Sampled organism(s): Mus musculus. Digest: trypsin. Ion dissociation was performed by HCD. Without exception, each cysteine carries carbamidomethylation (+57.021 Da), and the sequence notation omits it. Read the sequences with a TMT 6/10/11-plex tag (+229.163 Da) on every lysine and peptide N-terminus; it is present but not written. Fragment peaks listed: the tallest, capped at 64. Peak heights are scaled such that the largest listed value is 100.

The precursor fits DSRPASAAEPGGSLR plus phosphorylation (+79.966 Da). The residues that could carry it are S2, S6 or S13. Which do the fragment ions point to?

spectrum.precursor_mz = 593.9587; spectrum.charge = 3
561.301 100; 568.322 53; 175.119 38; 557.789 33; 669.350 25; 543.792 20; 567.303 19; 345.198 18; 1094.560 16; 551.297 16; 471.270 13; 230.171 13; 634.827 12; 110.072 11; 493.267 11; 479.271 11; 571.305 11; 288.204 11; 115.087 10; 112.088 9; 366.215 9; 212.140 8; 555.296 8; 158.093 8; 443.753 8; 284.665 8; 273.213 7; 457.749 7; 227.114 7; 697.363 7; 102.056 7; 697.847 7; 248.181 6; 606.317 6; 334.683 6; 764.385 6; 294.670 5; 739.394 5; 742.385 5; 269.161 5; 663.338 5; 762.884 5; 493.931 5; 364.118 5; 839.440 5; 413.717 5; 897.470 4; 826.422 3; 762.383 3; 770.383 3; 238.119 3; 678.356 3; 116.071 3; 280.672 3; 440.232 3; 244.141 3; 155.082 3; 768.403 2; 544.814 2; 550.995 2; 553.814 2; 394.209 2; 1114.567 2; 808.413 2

Answer: S13 (DSRPASAAEPGGS[Phospho]LR). b8^2+ at 493.267, b9^2+ at 557.789 and b11^2+ at 634.827 can be explained by S13 but not by S6. On the basis of b7^2+ at 457.749, b8^2+ at 493.267 and b9^2+ at 557.789, the site that fits is S13, not S2.

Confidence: 99%
Assigned peaks: 175.119 -> y1; 288.204 -> y2; 345.198 -> b1; 294.670 -> b3^2+; 457.749 -> b7^2+; 493.267 -> b8^2+; 1114.567 -> b9; 557.789 -> b9^2+; 606.317 -> b10^2+; 634.827 -> b11^2+; 663.338 -> b12^2+; 158.093 -> y1-NH3; 471.270 -> y5-H3PO4; 568.322 -> y6-H3PO4; 284.665 -> y6-H3PO4^2+; 697.363 -> y7-H3PO4; 768.403 -> y8-H3PO4; 839.440 -> y9-H3PO4; 1094.560 -> y12-H3PO4; 669.350 -> y14-H3PO4^2+; 571.305 -> b3-NH3; 334.683 -> b4-NH3^2+; 739.394 -> b5-NH3; 826.422 -> b6-NH3; 413.717 -> b6-NH3^2+; 897.470 -> b7-NH3; 697.847 -> b13-H3PO4^2+; 561.301 -> p-H3PO4^3+; 155.082 -> internal PG; 244.141 -> internal SR; 102.056 -> E immonium; 112.088 -> R-NH3 immonium; 230.171 -> tag ion